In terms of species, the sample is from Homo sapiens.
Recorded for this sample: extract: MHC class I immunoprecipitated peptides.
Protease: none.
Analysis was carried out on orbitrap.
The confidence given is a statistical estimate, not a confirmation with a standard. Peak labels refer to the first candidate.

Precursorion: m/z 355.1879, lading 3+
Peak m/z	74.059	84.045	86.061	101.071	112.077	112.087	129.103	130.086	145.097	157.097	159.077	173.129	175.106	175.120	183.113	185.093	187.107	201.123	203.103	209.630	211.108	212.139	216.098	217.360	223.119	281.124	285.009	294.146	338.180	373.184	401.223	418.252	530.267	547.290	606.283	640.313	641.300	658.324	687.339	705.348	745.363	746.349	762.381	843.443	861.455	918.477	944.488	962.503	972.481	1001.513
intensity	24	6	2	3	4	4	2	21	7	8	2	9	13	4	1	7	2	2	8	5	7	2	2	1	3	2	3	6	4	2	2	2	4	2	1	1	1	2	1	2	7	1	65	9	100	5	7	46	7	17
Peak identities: 175.12 -> y1; 418.25 -> y3; 209.63 -> y3²⁺; 547.29 -> y4; 338.18 -> y5²⁺; 762.38 -> y6; 861.46 -> y7; 962.50 -> y8; 203.10 -> b2; 401.22 -> y3-NH3; 530.27 -> y4-NH3; 658.32 -> y5-NH3; 745.36 -> y6-NH3; 373.18 -> y6-NH3²⁺; 843.44 -> y7-H2O; 944.49 -> y8-H2O; 185.09 -> b2-H2O; 74.06 -> a1; 175.11 -> a2; 173.13 -> int(TV-CO); 183.11 -> int(TV-H2O); 187.11 -> int(VS); 201.12 -> int(TV); 216.10 -> int(SQ); 84.05 -> immonium E-H2O; 101.07 -> immonium Q; 112.09 -> immonium R-NH3
Sequences that fit: {"TTVSQESRR": "99%"}
Chemical formula: C41H74N16O17 | Theoretical neutral mass: 1062.5418 Da | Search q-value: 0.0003 | Taxon: Homo sapiens | Residues the ladder does not order: S7-R8